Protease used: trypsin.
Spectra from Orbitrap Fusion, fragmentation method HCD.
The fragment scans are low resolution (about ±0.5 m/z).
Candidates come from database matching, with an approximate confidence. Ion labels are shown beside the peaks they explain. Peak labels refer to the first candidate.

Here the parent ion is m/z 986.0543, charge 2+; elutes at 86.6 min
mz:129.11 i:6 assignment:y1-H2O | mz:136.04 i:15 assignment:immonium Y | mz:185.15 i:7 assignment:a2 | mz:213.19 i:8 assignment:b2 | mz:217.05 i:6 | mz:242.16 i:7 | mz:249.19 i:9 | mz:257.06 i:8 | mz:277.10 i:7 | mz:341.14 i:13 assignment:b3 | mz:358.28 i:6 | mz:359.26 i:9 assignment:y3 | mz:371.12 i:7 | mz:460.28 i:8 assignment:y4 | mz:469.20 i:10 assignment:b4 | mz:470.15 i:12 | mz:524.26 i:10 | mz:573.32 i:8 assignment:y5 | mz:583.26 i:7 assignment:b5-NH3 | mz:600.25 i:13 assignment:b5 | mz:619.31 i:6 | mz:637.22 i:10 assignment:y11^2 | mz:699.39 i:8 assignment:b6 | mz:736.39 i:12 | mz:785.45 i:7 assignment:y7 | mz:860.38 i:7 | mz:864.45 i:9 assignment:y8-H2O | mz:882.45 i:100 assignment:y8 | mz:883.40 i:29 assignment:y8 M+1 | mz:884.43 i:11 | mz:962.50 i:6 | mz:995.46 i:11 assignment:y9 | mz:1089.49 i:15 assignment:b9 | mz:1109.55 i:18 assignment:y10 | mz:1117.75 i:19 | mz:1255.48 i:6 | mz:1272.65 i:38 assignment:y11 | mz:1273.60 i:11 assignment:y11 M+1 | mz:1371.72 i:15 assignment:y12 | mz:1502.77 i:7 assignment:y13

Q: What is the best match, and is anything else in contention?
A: VLQQMVYNLPPDITLVK
Confidence: 0.99

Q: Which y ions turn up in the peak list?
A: y3, y4, y5, y7, y8, y9, y10, y11, y12 and y13.

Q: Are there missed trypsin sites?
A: No.

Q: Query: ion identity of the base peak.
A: m/z 882.45, ion y8, the last 8 residues (PPDITLVK), charge 1+.